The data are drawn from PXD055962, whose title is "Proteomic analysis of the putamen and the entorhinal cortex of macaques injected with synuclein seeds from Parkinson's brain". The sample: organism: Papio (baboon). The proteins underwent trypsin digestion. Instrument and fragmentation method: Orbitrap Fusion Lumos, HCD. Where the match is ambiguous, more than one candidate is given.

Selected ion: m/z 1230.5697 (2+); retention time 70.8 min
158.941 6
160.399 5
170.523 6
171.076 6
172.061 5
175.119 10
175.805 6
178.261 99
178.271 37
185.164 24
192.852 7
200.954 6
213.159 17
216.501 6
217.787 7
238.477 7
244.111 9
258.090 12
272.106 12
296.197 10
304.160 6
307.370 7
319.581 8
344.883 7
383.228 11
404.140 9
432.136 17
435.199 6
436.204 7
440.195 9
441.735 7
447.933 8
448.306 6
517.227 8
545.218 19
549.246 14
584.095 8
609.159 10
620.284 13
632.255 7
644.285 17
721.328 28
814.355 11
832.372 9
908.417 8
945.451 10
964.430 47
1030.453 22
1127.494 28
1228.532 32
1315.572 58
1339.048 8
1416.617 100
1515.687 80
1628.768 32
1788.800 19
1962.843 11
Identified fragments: 175.119 -> y1 +R; 304.160 -> y2 +E; 435.199 -> y3 +M; 549.246 -> y4 +N; 620.284 -> y5 +A; 721.328 -> y6 +T; 964.430 -> y8 +GW; 1127.494 -> y9 +Y; 1228.532 -> y10 +T; 1315.572 -> y11 +S; 1416.617 -> y12 +T; 1515.687 -> y13 +V; 1628.768 -> y14 +I; 1788.800 -> y15 +C(+57.02); 1962.843 -> y16 +C(+71.04); 1030.453 -> y17^2 +P; 213.159 -> b2 +LV; 832.372 -> b7; 945.451 -> b8 +I; 296.197 -> b3-H2O; 383.228 -> b4-H2O; 814.355 -> b7-H2O; 185.164 -> a2; 244.111 -> int PC(+71.04)-CO; 272.106 -> int PC(+71.04); 432.136 -> int PC(+71.04)C(+57.02); 545.218 -> int PC(+71.04)C(+57.02)I; 644.285 -> int PC(+71.04)C(+57.02)IV
Suggested sequence: LVTSPC(+71.04)C(+57.02)IVTSTYGWTANMER
Estimated confidence: fairly high, 90%
Modifications: propionamide on C6 and carbamidomethylation on C7; Chemical formula: C105H166N28O34S3; Theoretical neutral mass: 2459.1283 Da; Mass error: -1.4 ppm; Bond coverage: 17 of 20; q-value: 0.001; Measured neutral mass: 2459.125 Da